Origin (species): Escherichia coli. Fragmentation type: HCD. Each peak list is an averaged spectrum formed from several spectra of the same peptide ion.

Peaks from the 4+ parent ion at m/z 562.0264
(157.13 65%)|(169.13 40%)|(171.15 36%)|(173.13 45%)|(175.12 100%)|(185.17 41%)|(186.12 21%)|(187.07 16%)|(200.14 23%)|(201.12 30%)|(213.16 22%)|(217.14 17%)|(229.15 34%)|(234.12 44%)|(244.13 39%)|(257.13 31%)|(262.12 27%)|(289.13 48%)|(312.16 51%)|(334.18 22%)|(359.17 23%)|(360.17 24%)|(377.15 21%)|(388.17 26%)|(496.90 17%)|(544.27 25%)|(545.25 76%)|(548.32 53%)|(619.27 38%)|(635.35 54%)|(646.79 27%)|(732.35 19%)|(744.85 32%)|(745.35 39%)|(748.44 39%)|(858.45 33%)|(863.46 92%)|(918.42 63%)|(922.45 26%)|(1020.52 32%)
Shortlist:
- IMNVLGEPVDMKGEIGEEER, 0.90
Modified residues: none; Calculated mass: 2244.0766 Da; Backbone bonds with an ion: 7 of 19; Stretches of unproven order: I1-N3, V4-E7, P8-V9, D10-K12, G13-E14, G16-E19
Marked peaks: y1 = 175.12; y8 = 918.42; y13++ 13C = 745.35; y5 = 619.27; y13++ = 744.85; y11++ = 646.79; b3 = 359.17; y6 = 732.35; a2 = 217.14; y13+++ = 496.90